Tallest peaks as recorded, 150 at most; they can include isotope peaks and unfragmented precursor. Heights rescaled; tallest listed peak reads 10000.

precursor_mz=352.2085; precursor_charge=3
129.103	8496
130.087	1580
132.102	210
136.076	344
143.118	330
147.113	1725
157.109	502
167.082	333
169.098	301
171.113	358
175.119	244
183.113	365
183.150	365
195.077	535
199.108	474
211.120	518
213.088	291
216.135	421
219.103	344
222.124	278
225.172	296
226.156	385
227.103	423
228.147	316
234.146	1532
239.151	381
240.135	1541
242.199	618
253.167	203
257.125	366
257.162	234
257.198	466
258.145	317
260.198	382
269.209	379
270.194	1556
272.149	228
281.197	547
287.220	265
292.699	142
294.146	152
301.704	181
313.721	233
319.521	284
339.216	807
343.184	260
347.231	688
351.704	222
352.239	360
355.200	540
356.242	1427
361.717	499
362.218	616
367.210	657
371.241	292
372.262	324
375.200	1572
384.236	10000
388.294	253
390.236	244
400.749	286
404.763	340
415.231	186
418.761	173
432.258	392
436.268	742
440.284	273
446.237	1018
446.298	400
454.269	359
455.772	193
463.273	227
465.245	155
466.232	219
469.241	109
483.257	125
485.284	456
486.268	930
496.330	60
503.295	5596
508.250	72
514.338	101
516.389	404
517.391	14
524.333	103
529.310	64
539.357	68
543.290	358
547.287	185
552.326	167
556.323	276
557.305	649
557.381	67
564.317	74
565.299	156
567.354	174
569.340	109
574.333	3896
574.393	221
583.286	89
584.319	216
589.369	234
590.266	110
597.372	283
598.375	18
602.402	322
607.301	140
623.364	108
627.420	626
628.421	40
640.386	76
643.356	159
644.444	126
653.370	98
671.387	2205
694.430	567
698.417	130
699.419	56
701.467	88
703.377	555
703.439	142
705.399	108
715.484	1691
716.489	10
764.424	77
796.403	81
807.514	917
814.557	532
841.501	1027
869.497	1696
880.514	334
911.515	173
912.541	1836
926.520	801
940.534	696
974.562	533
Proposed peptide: RLNPAAREK
Probability: 0.99
Modifications: none
Precursor error: -0.6 ppm
Backbone bonds with an ion: 7 of 8
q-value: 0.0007
Protein match: Serine/arginine-rich splicing factor 5 (SRSF5, Q13243)
Position in protein: 10-18
Organism: Homo sapiens
Measured neutral mass: 1053.604 Da
Residues whose order the peaks leave open: R1-L2
Fragment ions: 147.113 (y1), 432.258 (y3), 503.295 (y4), 574.333 (y5), 671.387 (y6), 270.194 (b2), 384.236 (b3), 552.326 (b5), 623.364 (b6), 390.236 (b7++), 129.103 (y1-H2O), 130.087 (y1-NH3), 258.145 (y2-H2O), 415.231 (y3-NH3), 485.284 (y4-H2O), 486.268 (y4-NH3), 556.323 (y5-H2O), 557.305 (y5-NH3), 653.370 (y6-H2O), 253.167 (b2-NH3), 367.210 (b3-NH3), 242.199 (a2), 356.242 (a3), 524.333 (a5), 169.098 (PA internal), 228.147 (AR internal), 240.135 (PAA internal)
Probable co-eluting peptide: KQPEKVISK [z=3] - 234.146 (y2), 257.162 (b2), 347.231 (y3), 446.298 (y4), 483.257 (b4), 574.393 (y5), 703.439 (y6)

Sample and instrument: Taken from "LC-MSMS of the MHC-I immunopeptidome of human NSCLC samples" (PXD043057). Sample source (organism): Homo sapiens. Recorded for this sample: material: lung tumor tissue; clinical group: non-small cell lung carcinoma; extract: MHC class I immunoprecipitation (W6/32), eluted peptides. No protease was added before measurement. Which instrument? orbitrap.